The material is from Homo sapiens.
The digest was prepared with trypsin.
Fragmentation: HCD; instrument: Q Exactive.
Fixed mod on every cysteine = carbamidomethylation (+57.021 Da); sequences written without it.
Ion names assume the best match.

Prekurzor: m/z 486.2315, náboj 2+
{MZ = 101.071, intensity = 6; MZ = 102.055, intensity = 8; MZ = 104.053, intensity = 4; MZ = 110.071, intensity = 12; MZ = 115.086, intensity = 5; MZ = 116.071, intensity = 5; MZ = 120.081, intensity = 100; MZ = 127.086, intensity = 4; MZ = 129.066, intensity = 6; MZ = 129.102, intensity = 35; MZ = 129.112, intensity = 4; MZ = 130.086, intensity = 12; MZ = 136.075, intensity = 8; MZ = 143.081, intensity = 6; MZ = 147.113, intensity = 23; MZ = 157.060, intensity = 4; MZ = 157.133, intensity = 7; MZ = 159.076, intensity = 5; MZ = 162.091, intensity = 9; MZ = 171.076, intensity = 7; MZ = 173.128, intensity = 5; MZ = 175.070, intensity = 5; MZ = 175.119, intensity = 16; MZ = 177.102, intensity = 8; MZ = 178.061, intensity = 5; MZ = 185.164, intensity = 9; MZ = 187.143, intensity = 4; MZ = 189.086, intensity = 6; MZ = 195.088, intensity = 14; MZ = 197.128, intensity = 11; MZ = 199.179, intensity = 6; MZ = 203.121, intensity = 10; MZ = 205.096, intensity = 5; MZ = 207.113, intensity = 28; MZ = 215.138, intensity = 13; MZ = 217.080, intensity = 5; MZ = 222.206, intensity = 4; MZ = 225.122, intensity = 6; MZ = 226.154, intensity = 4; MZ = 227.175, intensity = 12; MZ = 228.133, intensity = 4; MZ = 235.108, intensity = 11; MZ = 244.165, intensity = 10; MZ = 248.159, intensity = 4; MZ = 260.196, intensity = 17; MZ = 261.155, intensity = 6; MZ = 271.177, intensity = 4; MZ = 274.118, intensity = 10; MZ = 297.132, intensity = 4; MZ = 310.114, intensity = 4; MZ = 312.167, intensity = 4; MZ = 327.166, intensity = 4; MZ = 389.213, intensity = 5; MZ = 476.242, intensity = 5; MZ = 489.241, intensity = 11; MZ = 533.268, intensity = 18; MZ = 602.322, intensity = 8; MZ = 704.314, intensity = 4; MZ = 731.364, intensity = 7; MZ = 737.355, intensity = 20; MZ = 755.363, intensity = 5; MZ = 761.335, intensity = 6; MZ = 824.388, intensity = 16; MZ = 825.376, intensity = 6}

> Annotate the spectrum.
147.11: y1 +K | 261.16: y3 +GG | 389.21: y5 +GA | 476.24: y6 +S | 533.27: y7 +G | 737.36: y9 +GF | 824.39: y10 +S | 235.11: b2 +FS | 129.10: y1-H2O | 130.09: y1-NH3 | 274.12: b3-H2O | 207.11: a2 | 120.08: F immonium

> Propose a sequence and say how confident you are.
FSGFGSGAGGK (confidence 99%)